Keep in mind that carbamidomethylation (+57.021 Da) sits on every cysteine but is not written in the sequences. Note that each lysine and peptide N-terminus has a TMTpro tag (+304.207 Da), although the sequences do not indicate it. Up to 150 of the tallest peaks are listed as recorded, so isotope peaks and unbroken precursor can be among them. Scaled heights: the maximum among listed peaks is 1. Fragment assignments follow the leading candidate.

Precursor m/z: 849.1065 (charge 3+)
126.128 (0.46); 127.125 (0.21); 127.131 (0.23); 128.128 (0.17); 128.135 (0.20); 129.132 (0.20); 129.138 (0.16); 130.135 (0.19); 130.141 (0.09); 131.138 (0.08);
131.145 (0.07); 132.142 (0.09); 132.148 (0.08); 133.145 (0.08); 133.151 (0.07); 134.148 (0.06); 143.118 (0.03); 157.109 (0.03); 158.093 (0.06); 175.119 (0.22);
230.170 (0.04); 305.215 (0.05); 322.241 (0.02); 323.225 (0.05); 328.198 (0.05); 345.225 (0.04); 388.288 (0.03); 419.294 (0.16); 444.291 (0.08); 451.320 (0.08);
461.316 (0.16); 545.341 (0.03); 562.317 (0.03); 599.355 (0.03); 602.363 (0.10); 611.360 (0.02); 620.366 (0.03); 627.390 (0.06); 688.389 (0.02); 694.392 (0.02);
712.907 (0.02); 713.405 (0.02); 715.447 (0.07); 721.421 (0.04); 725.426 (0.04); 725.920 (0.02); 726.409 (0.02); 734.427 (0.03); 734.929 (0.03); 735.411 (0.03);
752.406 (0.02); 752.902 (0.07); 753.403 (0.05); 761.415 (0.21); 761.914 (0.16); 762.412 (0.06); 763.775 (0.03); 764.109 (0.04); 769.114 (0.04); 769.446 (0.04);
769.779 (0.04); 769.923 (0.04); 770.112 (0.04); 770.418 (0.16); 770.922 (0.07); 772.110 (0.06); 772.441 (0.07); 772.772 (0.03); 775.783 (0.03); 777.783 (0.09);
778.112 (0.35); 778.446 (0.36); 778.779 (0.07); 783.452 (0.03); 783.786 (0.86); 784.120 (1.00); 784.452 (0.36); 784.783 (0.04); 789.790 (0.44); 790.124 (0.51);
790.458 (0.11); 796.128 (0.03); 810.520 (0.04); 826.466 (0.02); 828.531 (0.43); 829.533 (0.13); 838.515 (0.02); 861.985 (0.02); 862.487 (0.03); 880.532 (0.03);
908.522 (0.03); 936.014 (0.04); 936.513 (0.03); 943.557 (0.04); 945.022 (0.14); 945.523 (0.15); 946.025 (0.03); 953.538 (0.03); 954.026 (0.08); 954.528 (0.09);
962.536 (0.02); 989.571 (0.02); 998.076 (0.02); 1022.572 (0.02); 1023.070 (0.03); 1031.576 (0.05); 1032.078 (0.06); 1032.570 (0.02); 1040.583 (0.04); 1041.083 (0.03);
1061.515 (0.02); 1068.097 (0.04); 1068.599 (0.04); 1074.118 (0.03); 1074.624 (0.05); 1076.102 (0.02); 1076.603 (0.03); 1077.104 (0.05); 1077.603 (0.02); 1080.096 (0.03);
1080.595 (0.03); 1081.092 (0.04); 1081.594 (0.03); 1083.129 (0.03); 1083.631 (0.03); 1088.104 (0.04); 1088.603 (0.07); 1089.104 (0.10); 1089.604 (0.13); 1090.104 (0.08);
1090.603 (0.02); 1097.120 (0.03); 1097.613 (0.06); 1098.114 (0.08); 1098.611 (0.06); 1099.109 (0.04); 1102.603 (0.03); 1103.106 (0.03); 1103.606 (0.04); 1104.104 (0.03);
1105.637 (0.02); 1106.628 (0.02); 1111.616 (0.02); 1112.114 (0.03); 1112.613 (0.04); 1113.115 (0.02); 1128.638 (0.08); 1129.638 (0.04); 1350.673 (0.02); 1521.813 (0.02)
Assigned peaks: 175.119 y1, 345.225 y3, 444.291 y4, 545.341 y5, 602.363 y6, 715.447 y7, 828.531 y8, 943.557 y9, 1128.638 y11, 735.411 y14^2, 461.316 b1, 157.109 y1-H2O, 158.093 y1-NH3, 328.198 y3-NH3, 810.520 y8-H2O, 726.409 y14-H2O^2, 769.923 y15-H3PO4^2, 826.466 y16-H3PO4^2, 861.985 y17-H3PO4^2, 627.390 b3-H3PO4, 305.215 cleaved tag, 126.128 tag reporter, 127.125 tag reporter, 127.131 tag reporter, 128.128 tag reporter, 128.135 tag reporter, 129.132 tag reporter, 129.138 tag reporter, 130.135 tag reporter, 130.141 tag reporter, 131.138 tag reporter, 131.145 tag reporter, 132.142 tag reporter, 132.148 tag reporter, 133.145 tag reporter, 133.151 tag reporter, 134.148 tag reporter, 829.533 y8+i, 862.487 y17-H3PO4^2+i, 1129.638 y11+i
Candidates, best first:
  RPS[Phospho]ALS[Phospho]QGRGQDLLGTVGIR [0.99]
Mods: phosphorylation on S3 and phosphorylation on S6 | Molecular formula: C95[13C]7H180N32[15N]2O37P2 | Calculated monoisotopic mass: 2544.2899 Da | Precursor mass error: +3.0 ppm | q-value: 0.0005 | Stretches of unproven order: P2-S6, Q7-R9, G10-Q11, G18-I19

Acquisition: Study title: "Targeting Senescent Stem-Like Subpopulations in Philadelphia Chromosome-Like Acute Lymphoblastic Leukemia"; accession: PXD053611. The sample derives from Mus musculus. Recorded for this sample: run type: fraction series; material: leukemia cells from xenograft; health: CRLF2-rearranged Ph-like B-cell acute lymphoblastic leukemia; treatment: ruxolitinib in vivo; extract: TiO2 phosphopeptide enrichment; mixed channels: ruxolitinib 0, 3, 7, 28, 56 days in two xenograft models; fraction: 10. For digestion, trypsin was used. Instrument: Q Exactive HF (fragmentation by HCD).